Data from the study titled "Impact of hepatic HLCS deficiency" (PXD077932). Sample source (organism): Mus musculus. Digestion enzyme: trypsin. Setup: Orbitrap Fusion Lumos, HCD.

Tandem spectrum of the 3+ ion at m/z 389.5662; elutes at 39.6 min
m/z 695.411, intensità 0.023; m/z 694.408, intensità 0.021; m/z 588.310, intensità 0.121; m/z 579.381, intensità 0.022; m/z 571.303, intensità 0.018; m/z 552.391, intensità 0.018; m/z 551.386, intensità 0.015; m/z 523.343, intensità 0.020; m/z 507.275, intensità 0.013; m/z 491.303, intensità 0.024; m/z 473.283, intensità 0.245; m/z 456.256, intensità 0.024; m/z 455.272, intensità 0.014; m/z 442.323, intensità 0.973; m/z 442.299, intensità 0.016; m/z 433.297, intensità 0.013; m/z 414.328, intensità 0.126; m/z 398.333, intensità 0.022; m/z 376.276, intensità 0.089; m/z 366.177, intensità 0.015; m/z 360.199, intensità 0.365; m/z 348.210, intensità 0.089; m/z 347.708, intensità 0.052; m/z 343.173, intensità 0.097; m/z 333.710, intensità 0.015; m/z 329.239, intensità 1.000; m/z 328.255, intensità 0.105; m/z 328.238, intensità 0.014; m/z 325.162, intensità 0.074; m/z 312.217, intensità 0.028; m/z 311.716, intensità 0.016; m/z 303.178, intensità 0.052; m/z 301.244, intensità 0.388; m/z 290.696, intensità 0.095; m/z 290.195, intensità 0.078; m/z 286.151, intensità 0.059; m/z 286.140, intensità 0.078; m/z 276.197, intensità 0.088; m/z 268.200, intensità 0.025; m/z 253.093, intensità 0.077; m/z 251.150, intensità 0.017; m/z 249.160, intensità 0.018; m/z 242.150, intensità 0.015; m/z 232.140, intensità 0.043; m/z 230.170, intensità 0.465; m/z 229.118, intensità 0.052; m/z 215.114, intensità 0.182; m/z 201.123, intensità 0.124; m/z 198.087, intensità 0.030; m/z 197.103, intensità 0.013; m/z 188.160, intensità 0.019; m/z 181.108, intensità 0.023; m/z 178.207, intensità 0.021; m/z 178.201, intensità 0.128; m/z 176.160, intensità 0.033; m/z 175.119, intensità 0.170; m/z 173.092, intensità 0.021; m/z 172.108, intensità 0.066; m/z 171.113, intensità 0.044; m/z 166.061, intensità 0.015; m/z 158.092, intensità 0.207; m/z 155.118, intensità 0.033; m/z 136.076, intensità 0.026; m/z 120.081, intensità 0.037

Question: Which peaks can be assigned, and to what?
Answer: y1-NH3 (158.09), internal LG (171.11), y1 (175.12), internal DL-CO (201.12), y2-NH3 (215.11), internal DL (229.12), whole tag (230.17), y2 (232.14), internal LGA (242.15), internal LH (251.15), internal HD (253.09), internal DLG (286.14), y3-NH3 (286.15), b3++ (290.20), a1 (301.24), y3 (303.18), b1 (329.24), y4-NH3 (343.17), b4++ (347.71), y4 (360.20), internal LHD (366.18), a2 (414.33), b2 (442.32), y5-NH3 (456.26), y5 (473.28), a3 (551.39), b3 (579.38), y6 (588.31), b4 (694.41)

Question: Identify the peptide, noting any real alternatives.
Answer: {"[TMT6plex]-VLHDLGAGR": "99%"}

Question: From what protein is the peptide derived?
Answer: Thymidine phosphorylase (Tymp, Q99N42), residues 386 to 394.

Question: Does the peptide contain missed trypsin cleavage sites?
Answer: None were missed.